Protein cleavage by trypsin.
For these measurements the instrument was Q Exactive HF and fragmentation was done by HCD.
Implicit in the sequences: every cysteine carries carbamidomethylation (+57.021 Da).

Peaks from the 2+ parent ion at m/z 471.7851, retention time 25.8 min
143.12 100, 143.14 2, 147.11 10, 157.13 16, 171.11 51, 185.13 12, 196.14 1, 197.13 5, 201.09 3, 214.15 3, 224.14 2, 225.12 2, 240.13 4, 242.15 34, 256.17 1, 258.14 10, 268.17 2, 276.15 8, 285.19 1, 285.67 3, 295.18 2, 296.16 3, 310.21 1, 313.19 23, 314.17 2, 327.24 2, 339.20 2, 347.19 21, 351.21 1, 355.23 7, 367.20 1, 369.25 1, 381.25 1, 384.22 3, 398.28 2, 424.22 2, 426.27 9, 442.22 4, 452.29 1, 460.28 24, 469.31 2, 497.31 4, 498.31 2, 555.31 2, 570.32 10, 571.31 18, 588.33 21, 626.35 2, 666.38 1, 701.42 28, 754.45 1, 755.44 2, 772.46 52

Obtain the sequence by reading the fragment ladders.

The uncharged mass of the precursor at m/z 471.7851 (2+) is 941.556 Da.

y-ion ladder, read starting at the C-terminus, from H2O plus a proton (19.018):
y1 147.11: +128.09 = K
y2 276.15: +129.04 = E
y3 347.19: +71.04 = A
y4 460.28: +113.09 = L/I
y5 588.33: +128.05 = Q
y6 701.42: +113.09 = L/I
y7 772.46: +71.04 = A
MH+ - last y ion: 170.10 = a mass that would fit A + V, or G + L/I

b ions in order from the N-terminus, measured from a proton (1.007):
b2 171.11: +170.10 = a mass that would fit A + V, or G + L/I
b3 242.15: +71.04 = A
b4 355.23: +113.08 = L/I

From these steps alone: (170.10 Da)ALQLAEK. Leu and Ile weigh the same, so both are written L.

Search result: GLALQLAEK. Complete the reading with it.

GL accounts for the 170.10 gap (calc. 170.106).
Its calculated mass is 941.555 Da, and the precursor gives 941.556.

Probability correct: 99%
Explained peaks: 143.12 -> a2 | 772.46 -> y7 | 171.11 -> b2 | 242.15 -> b3 | 701.42 -> y6 | 460.28 -> y4 | 313.19 -> int ALQ | 347.19 -> y3 | 588.33 -> y5 | 571.31 -> y5-NH3 | 157.13 -> int LA-CO | 185.13 -> int LA | 570.32 -> y5-H2O | 147.11 -> y1 | 258.14 -> y2-H2O | 426.27 -> int LALQ | 276.15 -> y2 | 355.23 -> b4 | 201.09 -> int AE | 214.15 -> a3 | 285.67 -> y5-H2O++ | 296.16 -> int LAE-H2O | 314.17 -> int LAE | 327.24 -> a4 | 224.14 -> b3-H2O | 351.21 -> y6++ | 754.45 -> y7-H2O